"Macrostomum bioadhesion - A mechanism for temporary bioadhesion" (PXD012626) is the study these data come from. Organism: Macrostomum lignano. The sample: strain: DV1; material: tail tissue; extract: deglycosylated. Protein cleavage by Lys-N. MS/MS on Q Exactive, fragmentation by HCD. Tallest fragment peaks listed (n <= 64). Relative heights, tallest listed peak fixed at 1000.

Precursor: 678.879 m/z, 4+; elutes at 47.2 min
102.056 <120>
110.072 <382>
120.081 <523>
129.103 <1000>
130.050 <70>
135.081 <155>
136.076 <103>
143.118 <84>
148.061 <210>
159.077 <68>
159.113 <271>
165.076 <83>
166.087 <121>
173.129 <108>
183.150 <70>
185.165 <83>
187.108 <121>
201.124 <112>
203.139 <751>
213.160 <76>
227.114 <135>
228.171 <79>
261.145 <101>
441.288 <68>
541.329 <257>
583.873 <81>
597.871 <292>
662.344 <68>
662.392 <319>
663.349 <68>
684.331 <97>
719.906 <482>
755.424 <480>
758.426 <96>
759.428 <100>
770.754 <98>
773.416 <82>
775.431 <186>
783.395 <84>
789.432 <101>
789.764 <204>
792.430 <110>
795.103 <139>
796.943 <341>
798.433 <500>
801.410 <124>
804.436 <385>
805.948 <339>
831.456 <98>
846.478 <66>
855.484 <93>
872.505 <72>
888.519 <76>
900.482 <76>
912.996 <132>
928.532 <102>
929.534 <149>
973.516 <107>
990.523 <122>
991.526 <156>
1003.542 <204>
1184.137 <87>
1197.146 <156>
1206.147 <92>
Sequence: KVKQRLQAELEDATVDLERSTVLA (confidence 0.99)
Modified residues: none; Bonds covered: 14 of 23; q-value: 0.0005; Peptide ends: one end was not made by the enzyme
Peak annotations: 203.139 (y2), 775.431 (y7), 888.519 (y8), 1003.542 (y9), 228.171 (b2), 441.288 (b7^2), 541.329 (b9^2), 597.871 (b10^2), 662.392 (b11^2), 719.906 (b12^2), 755.424 (b13^2), 805.948 (b14^2), 855.484 (b15^2), 912.996 (b16^2), 770.754 (b20^3), 1206.147 (b21^2), 804.436 (b21^3), 796.943 (b14-H2O^2), 846.478 (b15-H2O^2), 1197.146 (b21-H2O^2), 173.129 (internal-TV-CO), 185.165 (internal-VL-CO), 201.124 (internal-TV), 213.160 (internal-VL), 102.056 (imm(E))